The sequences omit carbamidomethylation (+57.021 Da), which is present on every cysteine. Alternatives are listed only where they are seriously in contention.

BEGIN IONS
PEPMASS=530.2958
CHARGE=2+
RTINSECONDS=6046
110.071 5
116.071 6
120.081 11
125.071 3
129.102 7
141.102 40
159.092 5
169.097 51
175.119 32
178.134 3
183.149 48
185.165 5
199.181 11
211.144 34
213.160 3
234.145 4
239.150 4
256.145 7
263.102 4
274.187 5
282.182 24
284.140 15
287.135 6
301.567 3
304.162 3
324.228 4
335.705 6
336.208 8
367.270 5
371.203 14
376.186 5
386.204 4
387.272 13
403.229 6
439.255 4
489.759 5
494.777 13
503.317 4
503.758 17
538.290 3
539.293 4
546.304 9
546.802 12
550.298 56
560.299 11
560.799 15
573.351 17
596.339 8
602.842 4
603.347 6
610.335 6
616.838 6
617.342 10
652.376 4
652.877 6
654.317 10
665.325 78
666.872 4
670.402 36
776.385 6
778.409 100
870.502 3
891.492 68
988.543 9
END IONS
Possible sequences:
1. APLIDFVER (99%)
Calculated monoisotopic mass: 1058.5760 Da; Matched intensity: 64%; Bond coverage: 8 of 8; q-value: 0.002; From protein: Rab GDP dissociation inhibitor (DPMN_121140, A0A9D4GSZ6); Protein positions: 200-208; Termini: one end was not made by the enzyme; Order not fixed by the main ion series: none
Ions assigned: y6 (778.409) | y5 (665.325) | y7 (891.492) | y4 (550.298) | b2 (169.097) | int(PL-CO) (183.149) | a2 (141.102) | int(PL) (211.144) | y1 (175.119) | b3 (282.182) | y8++ (494.777) | imm F (120.081) | y8 (988.543) | y2-NH3 (287.135) | y3 (403.229) | int(IDF) (376.186) | int(PLID) (439.255) | y3-NH3 (386.204) | int(PLI) (324.228) | int(DF) (263.102) | y2 (304.162)

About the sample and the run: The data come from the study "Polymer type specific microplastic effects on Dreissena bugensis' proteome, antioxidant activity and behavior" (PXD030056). Sample organism: Dreissena rostriformis bugensis. Sample conditions: material: digestive gland. The protease used was trypsin. Mass spectrometer used: Q Exactive HF-X.